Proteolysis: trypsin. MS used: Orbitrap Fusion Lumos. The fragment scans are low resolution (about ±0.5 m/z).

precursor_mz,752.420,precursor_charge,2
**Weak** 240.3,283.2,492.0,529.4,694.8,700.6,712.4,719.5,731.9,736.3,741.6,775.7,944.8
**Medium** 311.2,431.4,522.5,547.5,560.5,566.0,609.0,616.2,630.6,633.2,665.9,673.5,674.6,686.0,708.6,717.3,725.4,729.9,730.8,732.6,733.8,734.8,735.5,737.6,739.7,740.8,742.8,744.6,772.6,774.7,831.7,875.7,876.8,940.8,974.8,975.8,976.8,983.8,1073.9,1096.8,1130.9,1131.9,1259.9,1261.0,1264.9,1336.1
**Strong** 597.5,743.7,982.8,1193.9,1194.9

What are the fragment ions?
b3: 240.3
b4: 311.2
y4: 431.4
y9(2+): 492.0
b6: 522.5
y5: 560.5
y11(2+): 597.5
y12(2+): 633.2
y6: 673.5
y6 isotope: 674.6
y14(2+): 717.3
b8: 732.6
p-H2O(2+): 743.7
y7: 772.6
b9: 831.7
b10: 944.8
y9: 982.8
y9 isotope: 983.8
b11: 1073.9
y10: 1096.8
y11: 1193.9
y11 isotope: 1194.9
y12: 1264.9
y13: 1336.1

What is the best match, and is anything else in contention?
APAAPNPLVLEAQGR [confident]

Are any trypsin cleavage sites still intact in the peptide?
There are none.